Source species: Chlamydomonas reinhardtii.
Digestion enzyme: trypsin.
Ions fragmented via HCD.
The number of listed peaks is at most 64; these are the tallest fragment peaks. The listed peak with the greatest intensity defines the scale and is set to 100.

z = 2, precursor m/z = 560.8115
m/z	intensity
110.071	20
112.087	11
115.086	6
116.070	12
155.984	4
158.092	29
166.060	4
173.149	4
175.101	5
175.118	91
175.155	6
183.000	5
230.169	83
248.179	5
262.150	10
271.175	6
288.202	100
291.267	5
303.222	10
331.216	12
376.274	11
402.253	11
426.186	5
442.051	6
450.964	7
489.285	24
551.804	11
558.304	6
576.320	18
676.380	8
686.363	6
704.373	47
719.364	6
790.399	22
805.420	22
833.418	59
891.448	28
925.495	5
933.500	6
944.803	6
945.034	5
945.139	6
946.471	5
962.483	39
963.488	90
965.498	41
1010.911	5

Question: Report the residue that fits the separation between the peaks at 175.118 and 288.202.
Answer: That is a gap of 113.084, so it matches leucine or isoleucine (L/I) (residue mass 113.084).

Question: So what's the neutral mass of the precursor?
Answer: Mass (neutral) 1119.608 Da, computed as (m/z − 1.00728) × 2.

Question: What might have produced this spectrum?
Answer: [+229.1629]-TASSQELR
Posterior probability: 99%

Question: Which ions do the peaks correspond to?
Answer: 288.202 -> y(2) | 175.118 -> y(1) | 230.169 -> intact tag | 833.418 -> b(6) | 704.373 -> b(5) | 158.092 -> y(1)-NH3 | 489.285 -> b(3) | 805.420 -> a(6) | 790.399 -> y(7) | 576.320 -> b(4) | 331.216 -> b(1) | 402.253 -> b(2) | 551.804 -> prec-H2O^2 | 112.087 -> immonium R-NH3 | 303.222 -> a(1) | 676.380 -> a(5) | 558.304 -> b(4)-H2O | 719.364 -> y(6) | 271.175 -> y(2)-NH3 | 686.363 -> b(5)-H2O

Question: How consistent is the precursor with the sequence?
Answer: That is an error of -0.2 ppm, since the calculated m/z is 560.8116.